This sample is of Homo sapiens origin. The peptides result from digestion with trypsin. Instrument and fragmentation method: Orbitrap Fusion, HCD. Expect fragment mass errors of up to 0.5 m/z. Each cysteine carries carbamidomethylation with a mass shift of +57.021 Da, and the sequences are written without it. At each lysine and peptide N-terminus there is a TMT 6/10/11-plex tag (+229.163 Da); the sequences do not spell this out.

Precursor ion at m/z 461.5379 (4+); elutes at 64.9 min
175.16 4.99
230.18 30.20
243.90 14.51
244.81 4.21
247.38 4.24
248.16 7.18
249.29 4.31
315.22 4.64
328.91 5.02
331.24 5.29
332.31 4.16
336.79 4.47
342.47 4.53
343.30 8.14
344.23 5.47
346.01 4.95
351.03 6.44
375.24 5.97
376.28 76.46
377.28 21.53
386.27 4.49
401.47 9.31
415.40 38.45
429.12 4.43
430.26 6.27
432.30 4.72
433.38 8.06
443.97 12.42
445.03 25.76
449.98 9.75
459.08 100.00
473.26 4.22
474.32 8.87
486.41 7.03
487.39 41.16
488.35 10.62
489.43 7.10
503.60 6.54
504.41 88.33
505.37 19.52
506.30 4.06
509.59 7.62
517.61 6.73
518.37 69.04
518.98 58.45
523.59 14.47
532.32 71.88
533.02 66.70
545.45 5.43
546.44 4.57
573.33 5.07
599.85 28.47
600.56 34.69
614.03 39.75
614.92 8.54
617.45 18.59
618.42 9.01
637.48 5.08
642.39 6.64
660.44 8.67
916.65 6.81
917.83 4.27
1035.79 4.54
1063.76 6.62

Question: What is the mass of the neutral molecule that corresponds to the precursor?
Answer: Multiplying (m/z − 1.00728) by 4 gives a neutral mass of 1842.122 Da.

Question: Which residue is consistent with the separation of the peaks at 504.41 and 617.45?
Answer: The two peaks differ by 113.04; this matches leucine or isoleucine (L/I), residue mass 113.08.

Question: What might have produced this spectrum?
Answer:
  KLESFYIQK	0.99

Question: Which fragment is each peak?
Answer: 376.28 (y1); 377.28 (y1 M+1); 415.40 (b3++); 449.98 (b4-H2O++); 459.08 (b4++); 486.41 (y2-H2O); 504.41 (y2); 505.37 (y2 M+1); 523.59 (b5-H2O++); 532.32 (b5++); 614.03 (b6++); 617.45 (y3); 618.42 (y3 M+1); 916.65 (b4); 917.83 (b4 M+1); 1063.76 (b5)

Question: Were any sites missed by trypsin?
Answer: 1, namely after K1.

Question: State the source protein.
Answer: Beta-hexosaminidase subunit beta (HEXB, P07686), residues 382 to 390.